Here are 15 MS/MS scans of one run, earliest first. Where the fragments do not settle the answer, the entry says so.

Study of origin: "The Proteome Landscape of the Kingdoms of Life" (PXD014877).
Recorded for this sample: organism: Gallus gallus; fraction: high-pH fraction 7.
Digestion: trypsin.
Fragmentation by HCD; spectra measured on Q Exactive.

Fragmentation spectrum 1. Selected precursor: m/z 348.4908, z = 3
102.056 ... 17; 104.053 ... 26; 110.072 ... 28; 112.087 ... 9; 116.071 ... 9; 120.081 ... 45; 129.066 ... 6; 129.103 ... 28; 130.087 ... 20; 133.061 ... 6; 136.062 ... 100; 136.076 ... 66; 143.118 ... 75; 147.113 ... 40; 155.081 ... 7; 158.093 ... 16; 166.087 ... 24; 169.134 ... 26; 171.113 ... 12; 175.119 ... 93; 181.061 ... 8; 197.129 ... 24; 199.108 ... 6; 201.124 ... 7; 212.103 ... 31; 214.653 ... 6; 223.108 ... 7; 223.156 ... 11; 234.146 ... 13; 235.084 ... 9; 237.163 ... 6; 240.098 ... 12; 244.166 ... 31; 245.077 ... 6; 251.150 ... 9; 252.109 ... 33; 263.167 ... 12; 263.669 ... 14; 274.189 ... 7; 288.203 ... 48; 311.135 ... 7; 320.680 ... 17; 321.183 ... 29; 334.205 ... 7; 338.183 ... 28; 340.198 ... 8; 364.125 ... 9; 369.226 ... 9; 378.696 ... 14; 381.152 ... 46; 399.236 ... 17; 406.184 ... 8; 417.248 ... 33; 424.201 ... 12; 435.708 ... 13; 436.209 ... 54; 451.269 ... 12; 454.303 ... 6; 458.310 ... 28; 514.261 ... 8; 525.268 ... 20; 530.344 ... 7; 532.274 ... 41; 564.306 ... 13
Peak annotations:
mz,ion
175.119,y1 +R
288.203,y2 +I
417.248,y3 +E
532.274,y4 +D
252.109,b2 +NH
381.152,b3 +E
158.093,y1-NH3
399.236,y3-H2O
514.261,y4-H2O
235.084,b2-NH3
364.125,b3-NH3
102.056,immonium E
104.053,immonium M
110.072,immonium H
112.087,immonium R-NH3
Shortlist:
- NHEMDEIR: 95%
Backbone bonds with an ion: 6 of 7; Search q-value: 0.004; From protein: Structural maintenance of chromosomes protein (SMC1, Q8AWB7)

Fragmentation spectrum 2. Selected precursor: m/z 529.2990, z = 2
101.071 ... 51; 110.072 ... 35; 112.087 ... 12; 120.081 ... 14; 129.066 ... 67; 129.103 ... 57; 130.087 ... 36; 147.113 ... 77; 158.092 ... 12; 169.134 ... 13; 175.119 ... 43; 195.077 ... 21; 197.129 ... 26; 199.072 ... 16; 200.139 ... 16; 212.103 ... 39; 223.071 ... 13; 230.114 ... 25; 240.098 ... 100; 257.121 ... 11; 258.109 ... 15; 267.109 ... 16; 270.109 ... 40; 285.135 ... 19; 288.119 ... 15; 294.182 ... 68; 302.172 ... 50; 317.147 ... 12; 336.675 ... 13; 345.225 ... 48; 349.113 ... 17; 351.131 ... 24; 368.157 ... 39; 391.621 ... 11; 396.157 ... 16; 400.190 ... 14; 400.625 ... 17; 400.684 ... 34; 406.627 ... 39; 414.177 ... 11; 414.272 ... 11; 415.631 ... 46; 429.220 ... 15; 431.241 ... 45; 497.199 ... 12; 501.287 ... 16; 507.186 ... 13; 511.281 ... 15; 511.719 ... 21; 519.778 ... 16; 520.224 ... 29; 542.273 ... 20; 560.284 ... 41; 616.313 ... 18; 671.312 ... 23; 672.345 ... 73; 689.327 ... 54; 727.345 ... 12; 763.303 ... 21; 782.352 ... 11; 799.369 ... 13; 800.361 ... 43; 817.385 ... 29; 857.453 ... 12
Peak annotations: nothing assigned
Shortlist: not identified

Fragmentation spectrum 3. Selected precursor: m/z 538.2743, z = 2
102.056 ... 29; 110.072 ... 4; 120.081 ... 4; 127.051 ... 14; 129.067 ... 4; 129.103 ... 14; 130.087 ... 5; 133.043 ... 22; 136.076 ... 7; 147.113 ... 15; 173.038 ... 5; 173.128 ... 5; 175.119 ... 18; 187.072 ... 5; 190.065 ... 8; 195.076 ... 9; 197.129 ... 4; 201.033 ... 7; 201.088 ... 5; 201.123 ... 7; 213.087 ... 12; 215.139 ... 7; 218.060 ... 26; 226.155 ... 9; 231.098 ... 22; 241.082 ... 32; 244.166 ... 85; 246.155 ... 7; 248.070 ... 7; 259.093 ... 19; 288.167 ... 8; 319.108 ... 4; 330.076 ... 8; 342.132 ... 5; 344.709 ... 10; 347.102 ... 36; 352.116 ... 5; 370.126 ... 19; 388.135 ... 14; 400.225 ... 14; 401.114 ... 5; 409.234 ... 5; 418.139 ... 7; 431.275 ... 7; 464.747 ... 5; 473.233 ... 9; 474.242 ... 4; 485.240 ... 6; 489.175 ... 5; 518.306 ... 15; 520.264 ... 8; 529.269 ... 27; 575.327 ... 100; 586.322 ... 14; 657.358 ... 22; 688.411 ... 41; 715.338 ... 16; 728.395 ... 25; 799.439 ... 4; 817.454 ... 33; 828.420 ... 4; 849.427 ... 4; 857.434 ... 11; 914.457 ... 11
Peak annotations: nothing assigned
Shortlist: unknown
Some peaks fit a peptide that may have been co-isolated: C(+57.02)GEAALNDPK (2+), giving y1 147.113, b2 218.060, y2 244.166, b3 347.102, b4 418.139, y4 473.233, b5 489.175, y5 586.322, y6 657.358, y7 728.395, y8 857.434, y9 914.457

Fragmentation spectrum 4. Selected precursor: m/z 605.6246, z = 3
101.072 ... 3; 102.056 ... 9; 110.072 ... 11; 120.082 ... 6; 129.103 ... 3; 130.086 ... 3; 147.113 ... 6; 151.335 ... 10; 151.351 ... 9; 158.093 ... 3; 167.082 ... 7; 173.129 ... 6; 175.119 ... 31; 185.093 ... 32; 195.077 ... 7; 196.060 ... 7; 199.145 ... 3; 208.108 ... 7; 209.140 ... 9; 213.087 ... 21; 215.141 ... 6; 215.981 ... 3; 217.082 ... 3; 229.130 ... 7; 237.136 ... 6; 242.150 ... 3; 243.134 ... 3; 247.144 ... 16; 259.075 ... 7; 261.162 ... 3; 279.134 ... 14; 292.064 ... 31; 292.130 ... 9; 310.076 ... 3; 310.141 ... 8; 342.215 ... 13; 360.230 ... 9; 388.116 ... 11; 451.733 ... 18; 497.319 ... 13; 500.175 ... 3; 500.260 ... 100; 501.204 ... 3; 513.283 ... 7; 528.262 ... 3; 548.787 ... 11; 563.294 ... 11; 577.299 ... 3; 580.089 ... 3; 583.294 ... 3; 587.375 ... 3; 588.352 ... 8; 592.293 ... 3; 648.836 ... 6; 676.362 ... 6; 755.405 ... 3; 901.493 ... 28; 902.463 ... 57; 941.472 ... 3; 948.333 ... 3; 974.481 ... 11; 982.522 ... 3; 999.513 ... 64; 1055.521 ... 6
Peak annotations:
mz,ion
147.113,y1 +K
497.319,y4 +PPR
755.405,y6 +EE
941.472,y8 +GE
1055.521,y9 +N
528.262,y9²⁺
592.293,y10²⁺ +Q
648.836,y11²⁺ +I
129.103,y1-H2O
130.086,y1-NH3
583.294,y10-H2O²⁺
213.087,b2-CH4SO
259.075,b2-H2O
388.116,b3-H2O
501.204,b4-H2O
102.056,a1
101.072,immonium Q
Shortlist:
- EM(+15.99)ELIQNGEEEPPRK: 90%
Backbone bonds with an ion: 7 of 14; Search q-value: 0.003; From protein: Target of EGR1 protein 1 (TOE1, F1N9P8)

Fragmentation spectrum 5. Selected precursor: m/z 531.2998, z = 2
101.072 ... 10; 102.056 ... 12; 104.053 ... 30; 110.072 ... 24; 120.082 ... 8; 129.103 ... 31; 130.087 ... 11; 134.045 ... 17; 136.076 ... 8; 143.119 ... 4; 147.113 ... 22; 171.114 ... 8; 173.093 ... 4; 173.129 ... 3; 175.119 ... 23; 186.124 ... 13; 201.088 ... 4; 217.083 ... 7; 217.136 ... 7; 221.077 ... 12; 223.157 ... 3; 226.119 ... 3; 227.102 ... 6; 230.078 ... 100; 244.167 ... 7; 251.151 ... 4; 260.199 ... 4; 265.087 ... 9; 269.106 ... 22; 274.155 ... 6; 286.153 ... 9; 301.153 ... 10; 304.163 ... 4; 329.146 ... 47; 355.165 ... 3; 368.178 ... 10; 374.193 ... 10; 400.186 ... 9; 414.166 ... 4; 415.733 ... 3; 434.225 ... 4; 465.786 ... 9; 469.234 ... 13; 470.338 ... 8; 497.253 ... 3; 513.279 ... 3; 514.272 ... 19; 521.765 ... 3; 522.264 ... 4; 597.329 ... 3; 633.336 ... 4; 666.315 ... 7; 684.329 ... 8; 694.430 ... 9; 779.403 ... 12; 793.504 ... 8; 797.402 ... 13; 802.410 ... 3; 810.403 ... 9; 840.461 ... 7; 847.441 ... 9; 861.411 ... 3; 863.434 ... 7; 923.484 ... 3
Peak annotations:
mz,ion
147.113,y1 +K
260.199,y2 +L
470.338,y4 +PL
694.430,y6 +HS
793.504,y7 +V
465.786,y8²⁺ +H
269.106,b2 +MH
368.178,b3 +V
802.410,b7
129.103,y1-H2O
130.087,y1-NH3
104.053,immonium M
110.072,immonium H
Shortlist:
- MHVHSPLLK: 85%
- anything else: 15%
Backbone bonds with an ion: 6 of 8; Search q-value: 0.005; From protein: phosphatidylinositol-3,4-bisphosphate 4-phosphatase (INPP4B, A0A1D5PYC2)

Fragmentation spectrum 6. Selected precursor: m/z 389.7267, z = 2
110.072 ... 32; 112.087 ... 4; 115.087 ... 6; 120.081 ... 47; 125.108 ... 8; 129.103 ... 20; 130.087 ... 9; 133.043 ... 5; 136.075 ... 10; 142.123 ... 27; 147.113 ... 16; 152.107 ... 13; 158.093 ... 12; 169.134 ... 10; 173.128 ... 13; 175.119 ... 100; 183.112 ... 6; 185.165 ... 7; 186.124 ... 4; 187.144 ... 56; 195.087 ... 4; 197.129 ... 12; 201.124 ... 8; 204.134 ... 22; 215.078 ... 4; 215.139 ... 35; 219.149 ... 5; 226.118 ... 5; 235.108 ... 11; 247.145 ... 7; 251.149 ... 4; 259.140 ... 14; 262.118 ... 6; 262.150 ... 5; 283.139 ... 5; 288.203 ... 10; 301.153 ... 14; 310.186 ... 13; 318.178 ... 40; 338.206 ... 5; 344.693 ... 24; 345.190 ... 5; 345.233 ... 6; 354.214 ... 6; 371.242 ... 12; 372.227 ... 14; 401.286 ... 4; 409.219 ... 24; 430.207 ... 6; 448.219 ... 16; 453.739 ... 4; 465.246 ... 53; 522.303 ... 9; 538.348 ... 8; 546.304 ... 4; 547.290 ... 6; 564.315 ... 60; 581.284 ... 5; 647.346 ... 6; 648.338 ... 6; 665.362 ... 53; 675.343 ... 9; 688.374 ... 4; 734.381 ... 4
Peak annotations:
mz,ion
147.113,y1 +K
204.134,y2 +G
318.178,y3 +N
465.246,y4 +F
564.315,y5 +V
665.362,y6 +T
215.139,b2 +LT
129.103,y1-H2O
130.087,y1-NH3
186.124,y2-H2O
301.153,y3-NH3
448.219,y4-NH3
547.290,y5-NH3
647.346,y6-H2O
648.338,y6-NH3
197.129,b2-H2O
187.144,a2
173.128,int TV-CO
183.112,int TV-H2O
201.124,int TV
219.149,int VF-CO
247.145,int VF
262.118,int FN
120.081,immonium F
Shortlist:
- LTVFNGK: 98%
Backbone bonds with an ion: 6 of 6; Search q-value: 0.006; From protein: Isoleucine--tRNA ligase, cytoplasmic (IARS, A0A8V1AAK5)

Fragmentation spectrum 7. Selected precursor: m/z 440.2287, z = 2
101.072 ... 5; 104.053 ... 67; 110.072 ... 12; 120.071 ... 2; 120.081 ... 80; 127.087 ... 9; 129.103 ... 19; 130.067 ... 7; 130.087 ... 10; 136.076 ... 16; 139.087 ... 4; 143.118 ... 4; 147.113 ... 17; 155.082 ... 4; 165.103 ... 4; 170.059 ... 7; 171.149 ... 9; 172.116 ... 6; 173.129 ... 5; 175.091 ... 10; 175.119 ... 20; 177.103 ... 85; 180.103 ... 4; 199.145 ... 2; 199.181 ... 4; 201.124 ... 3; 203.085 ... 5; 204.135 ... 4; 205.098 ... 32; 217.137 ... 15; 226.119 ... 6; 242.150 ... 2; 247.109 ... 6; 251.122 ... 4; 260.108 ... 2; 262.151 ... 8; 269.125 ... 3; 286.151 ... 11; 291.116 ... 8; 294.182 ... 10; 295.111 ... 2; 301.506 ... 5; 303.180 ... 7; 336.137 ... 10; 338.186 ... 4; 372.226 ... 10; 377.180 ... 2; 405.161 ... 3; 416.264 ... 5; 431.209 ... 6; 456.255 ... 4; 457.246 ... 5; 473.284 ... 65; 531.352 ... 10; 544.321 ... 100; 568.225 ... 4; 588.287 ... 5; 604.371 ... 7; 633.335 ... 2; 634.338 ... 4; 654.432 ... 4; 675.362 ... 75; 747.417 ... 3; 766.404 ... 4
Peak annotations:
mz,ion
175.119,y1 +R
303.180,y2 +Q
416.264,y3 +I
473.284,y4 +G
544.321,y5 +A
675.362,y6 +M
338.186,y6²⁺
205.098,b2 +GF
336.137,b3 +M
286.151,y2-NH3
456.255,y4-NH3
177.103,a2
175.091,int MA-CO
203.085,int MA
242.150,int IQ
260.108,int MAG
101.072,immonium Q
104.053,immonium M
120.081,immonium F
Shortlist:
- GFMAGIQR: 95%
Backbone bonds with an ion: 6 of 7; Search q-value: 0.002; From protein: AT-rich interaction domain 1B (ARID1B, A0A8V0XLF1)

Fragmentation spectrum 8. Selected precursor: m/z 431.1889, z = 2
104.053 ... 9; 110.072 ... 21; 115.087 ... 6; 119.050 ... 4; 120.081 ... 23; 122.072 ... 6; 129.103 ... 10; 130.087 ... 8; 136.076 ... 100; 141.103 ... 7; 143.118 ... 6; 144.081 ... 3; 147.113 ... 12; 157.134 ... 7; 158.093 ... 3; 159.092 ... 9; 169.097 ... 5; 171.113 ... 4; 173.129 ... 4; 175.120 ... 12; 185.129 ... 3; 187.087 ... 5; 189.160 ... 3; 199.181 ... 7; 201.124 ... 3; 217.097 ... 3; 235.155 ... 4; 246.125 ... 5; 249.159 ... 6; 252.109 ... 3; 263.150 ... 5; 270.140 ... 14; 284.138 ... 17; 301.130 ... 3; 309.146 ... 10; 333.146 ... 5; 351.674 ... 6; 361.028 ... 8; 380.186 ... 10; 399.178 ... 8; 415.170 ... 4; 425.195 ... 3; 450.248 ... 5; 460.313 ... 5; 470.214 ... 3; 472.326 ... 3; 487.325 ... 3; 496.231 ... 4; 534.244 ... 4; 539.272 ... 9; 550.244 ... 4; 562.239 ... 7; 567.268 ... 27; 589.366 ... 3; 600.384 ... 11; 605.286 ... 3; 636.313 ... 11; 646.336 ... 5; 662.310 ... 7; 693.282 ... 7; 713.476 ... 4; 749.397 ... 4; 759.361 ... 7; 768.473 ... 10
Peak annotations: nothing assigned
Shortlist: no confident match

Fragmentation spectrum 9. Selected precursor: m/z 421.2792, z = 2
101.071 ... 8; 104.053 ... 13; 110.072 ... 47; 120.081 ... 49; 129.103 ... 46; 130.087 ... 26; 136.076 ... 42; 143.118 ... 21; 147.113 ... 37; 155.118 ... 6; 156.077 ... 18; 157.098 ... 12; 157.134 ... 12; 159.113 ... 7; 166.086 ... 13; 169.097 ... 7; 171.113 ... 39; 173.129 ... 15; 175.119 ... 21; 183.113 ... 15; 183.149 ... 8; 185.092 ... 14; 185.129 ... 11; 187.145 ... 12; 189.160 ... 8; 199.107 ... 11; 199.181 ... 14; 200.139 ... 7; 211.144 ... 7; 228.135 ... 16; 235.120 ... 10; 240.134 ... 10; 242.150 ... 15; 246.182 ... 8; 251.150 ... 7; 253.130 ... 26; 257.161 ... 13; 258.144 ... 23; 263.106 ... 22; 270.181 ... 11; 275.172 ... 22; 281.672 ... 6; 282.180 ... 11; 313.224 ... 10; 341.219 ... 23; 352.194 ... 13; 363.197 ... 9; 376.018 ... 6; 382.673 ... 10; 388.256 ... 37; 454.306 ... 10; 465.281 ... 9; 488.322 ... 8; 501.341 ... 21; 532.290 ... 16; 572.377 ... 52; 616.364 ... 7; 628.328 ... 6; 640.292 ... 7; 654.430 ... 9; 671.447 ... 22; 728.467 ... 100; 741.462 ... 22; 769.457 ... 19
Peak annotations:
mz,ion
147.113,y1 +K
275.172,y2 +Q
388.256,y3 +L
501.341,y4 +I
572.377,y5 +A
671.447,y6 +V
728.467,y7 +G
171.113,b2 +IG
270.181,b3 +V
341.219,b4 +A
454.306,b5 +I
129.103,y1-H2O
130.087,y1-NH3
257.161,y2-H2O
258.144,y2-NH3
143.118,a2
313.224,a4
228.135,int GVA
101.071,immonium Q
Shortlist:
- IGVAILQK: 99%
Backbone bonds with an ion: 7 of 7; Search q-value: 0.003

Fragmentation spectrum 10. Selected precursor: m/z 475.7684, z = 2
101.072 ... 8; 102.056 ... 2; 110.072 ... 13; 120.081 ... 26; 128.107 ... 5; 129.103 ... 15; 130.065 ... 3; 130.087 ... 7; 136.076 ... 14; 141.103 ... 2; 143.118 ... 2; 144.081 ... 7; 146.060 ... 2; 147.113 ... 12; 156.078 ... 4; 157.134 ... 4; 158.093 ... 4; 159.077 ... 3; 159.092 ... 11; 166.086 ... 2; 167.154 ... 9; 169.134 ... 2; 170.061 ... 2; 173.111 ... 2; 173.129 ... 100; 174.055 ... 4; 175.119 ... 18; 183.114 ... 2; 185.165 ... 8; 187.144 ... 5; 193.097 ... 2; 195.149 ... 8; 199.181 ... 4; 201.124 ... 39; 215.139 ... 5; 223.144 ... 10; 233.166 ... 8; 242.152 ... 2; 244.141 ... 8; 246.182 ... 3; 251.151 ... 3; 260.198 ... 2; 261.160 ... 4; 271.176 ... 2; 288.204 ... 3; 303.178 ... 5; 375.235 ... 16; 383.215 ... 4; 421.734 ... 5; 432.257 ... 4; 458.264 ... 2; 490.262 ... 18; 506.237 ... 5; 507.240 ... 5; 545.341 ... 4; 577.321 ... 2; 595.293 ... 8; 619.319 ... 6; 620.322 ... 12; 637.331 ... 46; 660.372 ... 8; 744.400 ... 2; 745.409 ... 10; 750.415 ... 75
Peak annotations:
mz,ion
175.119,y1 +R
288.204,y2 +I
375.235,y3 +S
490.262,y4 +D
637.331,y5 +F
750.415,y6 +I
201.124,b2 +TV
158.093,y1-NH3
271.176,y2-NH3
619.319,y5-H2O
183.114,b2-H2O
173.129,a2
233.166,int IF-CO
261.160,int IF
120.081,immonium F
Shortlist:
- TVIFDSIR: 95%
Backbone bonds with an ion: 6 of 7; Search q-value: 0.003

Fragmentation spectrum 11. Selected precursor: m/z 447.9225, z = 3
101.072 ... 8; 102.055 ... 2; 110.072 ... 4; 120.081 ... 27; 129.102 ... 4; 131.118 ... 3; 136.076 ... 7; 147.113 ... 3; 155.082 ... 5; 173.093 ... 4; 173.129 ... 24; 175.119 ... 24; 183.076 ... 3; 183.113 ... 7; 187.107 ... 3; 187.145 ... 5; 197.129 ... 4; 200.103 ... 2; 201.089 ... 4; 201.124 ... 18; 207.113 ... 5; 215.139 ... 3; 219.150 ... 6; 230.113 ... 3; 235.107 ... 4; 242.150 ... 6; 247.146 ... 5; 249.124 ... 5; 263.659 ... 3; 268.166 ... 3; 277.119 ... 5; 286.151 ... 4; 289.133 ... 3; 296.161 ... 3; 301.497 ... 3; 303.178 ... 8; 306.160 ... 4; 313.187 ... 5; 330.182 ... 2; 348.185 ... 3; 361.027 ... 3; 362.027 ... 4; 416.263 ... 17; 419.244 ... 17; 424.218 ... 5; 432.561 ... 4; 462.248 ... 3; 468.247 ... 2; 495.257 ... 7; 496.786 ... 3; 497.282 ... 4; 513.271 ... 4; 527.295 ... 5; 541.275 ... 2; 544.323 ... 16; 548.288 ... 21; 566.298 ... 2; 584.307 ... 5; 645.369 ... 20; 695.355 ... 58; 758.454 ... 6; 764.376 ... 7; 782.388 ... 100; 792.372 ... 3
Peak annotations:
mz,ion
175.119,y1 +R
303.178,y2 +Q
416.263,y3 +L
544.323,y4 +Q
645.369,y5 +T
758.454,y6 +L
201.089,b2 +EA
513.271,b5 +LQA
584.307,b6 +A
286.151,y2-NH3
527.295,y4-NH3
183.076,b2-H2O
296.161,b3-H2O
424.218,b4-H2O
495.257,b5-H2O
566.298,b6-H2O
102.055,a1
173.093,a2
313.187,int ALQ
101.072,immonium Q
Shortlist:
- EALQAALTQLQR: 99%
Backbone bonds with an ion: 8 of 11; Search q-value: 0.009; From protein: NF-kappa-B essential modulator (IKBKG, A0A8V0WZH6)

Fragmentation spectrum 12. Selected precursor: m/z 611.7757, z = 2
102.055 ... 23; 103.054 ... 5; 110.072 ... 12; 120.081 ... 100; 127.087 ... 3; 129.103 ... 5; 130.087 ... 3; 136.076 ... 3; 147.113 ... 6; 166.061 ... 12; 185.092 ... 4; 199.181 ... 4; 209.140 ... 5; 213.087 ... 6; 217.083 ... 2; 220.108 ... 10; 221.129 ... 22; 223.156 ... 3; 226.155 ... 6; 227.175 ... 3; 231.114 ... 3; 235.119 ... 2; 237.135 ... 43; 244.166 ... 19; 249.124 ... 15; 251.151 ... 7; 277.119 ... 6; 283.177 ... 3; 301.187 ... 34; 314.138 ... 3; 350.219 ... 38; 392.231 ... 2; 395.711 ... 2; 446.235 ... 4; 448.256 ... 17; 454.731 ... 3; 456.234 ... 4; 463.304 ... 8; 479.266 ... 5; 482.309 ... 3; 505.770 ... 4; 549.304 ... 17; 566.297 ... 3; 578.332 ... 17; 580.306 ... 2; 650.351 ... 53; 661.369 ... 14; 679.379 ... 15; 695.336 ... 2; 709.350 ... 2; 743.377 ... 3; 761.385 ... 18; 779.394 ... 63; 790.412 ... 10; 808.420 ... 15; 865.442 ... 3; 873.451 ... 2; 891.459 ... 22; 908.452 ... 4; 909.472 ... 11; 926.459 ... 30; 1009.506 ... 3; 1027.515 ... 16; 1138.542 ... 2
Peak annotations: nothing assigned
Shortlist: unidentified
Some peaks fit a peptide that may have been co-isolated: VHILDTETFETTFGPK (3+), giving y1 147.113, b2 237.135, y2 244.166, y3 301.187, b3 350.219, y4 448.256, b4 463.304, y5 549.304, b5 578.332, y6 650.351, b6 679.379, y7 779.394, b7 808.420, b8 909.472, y8 926.459, y9 1027.515

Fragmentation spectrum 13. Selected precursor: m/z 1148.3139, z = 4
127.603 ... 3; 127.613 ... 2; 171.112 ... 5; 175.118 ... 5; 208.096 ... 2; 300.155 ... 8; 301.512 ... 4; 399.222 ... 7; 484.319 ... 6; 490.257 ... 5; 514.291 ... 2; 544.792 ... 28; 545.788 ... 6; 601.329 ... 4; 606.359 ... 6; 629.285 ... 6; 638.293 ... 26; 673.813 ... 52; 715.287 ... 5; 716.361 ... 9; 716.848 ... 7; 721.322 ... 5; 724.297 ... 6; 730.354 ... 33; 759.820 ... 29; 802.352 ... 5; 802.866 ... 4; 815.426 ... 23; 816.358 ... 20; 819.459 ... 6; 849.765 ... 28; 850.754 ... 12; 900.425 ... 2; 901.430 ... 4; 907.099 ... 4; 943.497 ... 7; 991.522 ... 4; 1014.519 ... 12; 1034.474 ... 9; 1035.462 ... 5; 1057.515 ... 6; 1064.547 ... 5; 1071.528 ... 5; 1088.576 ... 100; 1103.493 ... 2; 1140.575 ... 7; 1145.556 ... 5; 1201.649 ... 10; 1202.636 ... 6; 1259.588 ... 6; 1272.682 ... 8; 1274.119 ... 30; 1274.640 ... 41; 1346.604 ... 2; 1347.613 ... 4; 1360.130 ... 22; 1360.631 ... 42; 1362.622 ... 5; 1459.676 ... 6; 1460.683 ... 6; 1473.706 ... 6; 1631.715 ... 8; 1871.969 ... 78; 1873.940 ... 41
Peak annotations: nothing assigned
Shortlist: unidentified

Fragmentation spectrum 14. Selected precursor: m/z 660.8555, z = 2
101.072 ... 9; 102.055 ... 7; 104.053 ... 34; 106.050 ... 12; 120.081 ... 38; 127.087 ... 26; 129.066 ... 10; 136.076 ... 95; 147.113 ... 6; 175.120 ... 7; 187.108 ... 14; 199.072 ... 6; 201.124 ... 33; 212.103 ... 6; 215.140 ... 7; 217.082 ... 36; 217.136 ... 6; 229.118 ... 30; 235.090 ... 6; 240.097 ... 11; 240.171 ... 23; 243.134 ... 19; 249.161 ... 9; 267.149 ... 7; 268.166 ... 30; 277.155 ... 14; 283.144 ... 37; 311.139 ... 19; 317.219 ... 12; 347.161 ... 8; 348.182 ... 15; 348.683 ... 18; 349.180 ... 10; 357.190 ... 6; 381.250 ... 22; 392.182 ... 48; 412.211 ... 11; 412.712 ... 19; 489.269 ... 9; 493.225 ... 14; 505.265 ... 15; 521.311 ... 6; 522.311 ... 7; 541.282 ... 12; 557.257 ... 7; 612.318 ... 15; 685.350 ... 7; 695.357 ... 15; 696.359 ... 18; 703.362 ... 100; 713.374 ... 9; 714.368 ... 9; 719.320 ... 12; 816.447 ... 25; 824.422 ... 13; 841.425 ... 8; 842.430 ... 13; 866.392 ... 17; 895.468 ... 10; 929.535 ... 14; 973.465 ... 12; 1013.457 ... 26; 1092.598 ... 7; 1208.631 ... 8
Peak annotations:
mz,ion
147.113,y1 +K
493.225,y5
703.362,y7 +PL
816.447,y8 +I
929.535,y9 +L
1092.598,y10 +Y
229.118,b2 +DL
392.182,b3 +Y
505.265,b4 +L
685.350,y7-H2O
201.124,a2
268.166,int PLG
381.250,int IPLG
557.257,int PLGSSD
136.076,immonium Y
Shortlist:
- DLYLIPLGSSDK: 95%
Backbone bonds with an ion: 6 of 11; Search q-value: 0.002; From protein: PHD finger protein 3 (PHF3, A0A8V0X5R8)

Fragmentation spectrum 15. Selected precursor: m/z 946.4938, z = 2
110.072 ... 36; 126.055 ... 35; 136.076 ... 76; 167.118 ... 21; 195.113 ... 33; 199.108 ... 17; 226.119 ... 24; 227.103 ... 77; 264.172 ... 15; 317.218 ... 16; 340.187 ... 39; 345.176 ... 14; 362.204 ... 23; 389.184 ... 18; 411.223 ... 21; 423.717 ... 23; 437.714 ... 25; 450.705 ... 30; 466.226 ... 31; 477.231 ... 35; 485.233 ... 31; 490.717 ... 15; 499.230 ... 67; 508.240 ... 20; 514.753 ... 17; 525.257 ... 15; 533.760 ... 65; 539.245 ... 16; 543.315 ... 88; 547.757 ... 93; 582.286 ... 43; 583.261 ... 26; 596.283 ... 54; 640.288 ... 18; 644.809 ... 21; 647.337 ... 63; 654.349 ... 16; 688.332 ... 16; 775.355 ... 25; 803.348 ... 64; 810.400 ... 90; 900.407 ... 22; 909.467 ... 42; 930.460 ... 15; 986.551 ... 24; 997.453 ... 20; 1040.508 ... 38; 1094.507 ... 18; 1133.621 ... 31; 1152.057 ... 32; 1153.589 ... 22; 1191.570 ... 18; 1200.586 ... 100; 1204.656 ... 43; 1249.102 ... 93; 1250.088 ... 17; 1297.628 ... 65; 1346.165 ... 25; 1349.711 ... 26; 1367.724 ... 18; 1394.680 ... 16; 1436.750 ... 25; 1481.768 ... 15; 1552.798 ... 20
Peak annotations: nothing assigned
Shortlist: no reliable match
Some peaks fit a peptide that may have been co-isolated: YGPQYGHPPPPPPPPEYGPHADSPVLMVYGLDQSK (4+), giving y3 362.204, y4 477.231, y6 647.337, b7 803.348, y7 810.400, y8 909.467, b9 997.453, y9 1040.508, b10 1094.507, y10 1153.589, y12 1349.711, y13 1436.750